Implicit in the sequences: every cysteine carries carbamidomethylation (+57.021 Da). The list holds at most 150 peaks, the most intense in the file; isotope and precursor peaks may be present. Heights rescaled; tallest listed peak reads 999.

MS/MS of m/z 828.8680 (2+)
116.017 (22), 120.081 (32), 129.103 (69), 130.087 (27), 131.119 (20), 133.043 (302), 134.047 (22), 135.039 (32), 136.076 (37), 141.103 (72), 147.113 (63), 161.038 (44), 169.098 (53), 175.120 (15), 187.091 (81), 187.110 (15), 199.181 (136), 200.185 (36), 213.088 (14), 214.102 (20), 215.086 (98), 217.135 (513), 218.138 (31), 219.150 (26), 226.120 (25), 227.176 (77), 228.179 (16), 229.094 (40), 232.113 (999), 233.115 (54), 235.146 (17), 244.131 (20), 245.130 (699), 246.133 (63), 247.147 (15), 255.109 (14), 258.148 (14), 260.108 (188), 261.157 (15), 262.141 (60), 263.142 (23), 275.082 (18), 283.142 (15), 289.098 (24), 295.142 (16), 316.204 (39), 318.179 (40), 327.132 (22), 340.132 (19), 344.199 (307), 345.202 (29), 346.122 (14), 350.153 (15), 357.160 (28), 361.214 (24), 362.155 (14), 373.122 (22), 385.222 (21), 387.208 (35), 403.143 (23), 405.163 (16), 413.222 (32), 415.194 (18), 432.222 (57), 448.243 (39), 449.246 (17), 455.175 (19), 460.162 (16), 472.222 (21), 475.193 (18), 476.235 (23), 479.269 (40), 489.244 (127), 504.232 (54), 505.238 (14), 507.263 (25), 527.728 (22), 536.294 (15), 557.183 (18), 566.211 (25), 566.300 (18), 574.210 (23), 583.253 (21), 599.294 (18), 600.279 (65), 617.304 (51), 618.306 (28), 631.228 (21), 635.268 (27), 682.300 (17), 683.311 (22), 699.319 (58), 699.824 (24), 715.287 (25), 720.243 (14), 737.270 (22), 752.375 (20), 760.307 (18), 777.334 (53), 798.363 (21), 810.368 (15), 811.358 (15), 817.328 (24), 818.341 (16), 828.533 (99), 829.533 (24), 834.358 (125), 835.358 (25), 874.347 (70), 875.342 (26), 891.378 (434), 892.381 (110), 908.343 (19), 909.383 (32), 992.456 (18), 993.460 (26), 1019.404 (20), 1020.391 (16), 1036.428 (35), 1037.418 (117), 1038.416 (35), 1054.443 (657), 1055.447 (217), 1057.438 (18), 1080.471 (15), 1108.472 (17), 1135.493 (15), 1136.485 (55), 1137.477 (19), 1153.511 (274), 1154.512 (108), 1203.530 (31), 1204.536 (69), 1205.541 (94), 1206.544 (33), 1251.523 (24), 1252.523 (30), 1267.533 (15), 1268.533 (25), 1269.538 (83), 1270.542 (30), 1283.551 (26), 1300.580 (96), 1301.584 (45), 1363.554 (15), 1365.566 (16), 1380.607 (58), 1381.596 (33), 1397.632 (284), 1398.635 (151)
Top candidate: CVPFVYGGCQGNGNK (0.99)
PTMs: only the fixed ones
Molecular formula: C70H105N21O22S2
Theoretical neutral mass: 1655.7184 Da
Share of listed intensity explained: 74%
Protein: Protein AMBP (LOC113934374, A0A6J2ES20)
Residues: 312-326
Annotated peaks: 232.113 a2, 245.130 internal PF, 1054.443 y10, 217.135 internal PF-28, 891.378 y9, 344.199 internal VPF, 133.043 a1, 1397.632 y13, 1153.511 y11, 1055.447 y10 M+1, 260.108 b2, 1398.635 y13 M+1, 489.244 y5, 834.358 y8, 1037.418 y10-17, 892.381 y9 M+1, 1154.512 y11 M+1, 1300.580 y12, 874.347 y9-17, 129.103 y1-18, 600.279 y6-17, 246.133 internal PF M+1, 147.113 y1, 699.319 y13^2+, 1380.607 y13-17, 432.222 y4, 1136.485 y11-17, 233.115 a2 M+1, 504.232 b4, 777.334 y7, 617.304 y6, 1301.584 y12 M+1, 229.094 internal GNG, 318.179 y3, 136.076 imm. Y, 1038.416 y10-17 M+1, 120.081 imm. F, 218.138 internal PF-28 M+1, 345.202 internal VPF M+1, 357.160 b3, 618.306 y6 M+1, 130.087 y1-17, 1283.551 y12-17, 219.150 internal FV-28, 507.263 internal PFVY, 835.358 y8 M+1, 699.824 y13^2+ M+1, 817.328 y8-17, 289.098 internal CQ, 263.142 internal VY, 403.143 internal GGCQ, 476.235 a4, 527.728 y10^2+, 134.047 a1 M+1, 472.222 y5-17, 244.131 y2-17, 415.194 y4-17, 275.082 internal GGC, 760.307 y7-17, 235.146 internal VY-28, 460.162 internal CQGN, 261.157 y2, 247.147 internal FV, 346.122 internal GCQ, 505.238 b4 M+1
Probably mixed in: LLCPDNMQSM[Oxidation]SVDK, 2+, precursor 827.37. Ions: 227.176 b2, 262.141 y2, 387.208 b3, 448.243 y4, 810.368 y7, 1267.533 y11

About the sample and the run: Sample: Zalophus californianus. Recorded for this sample: material: plasma, undepleted. The enzyme used for digestion was trypsin. Measured on Orbitrap Fusion Lumos.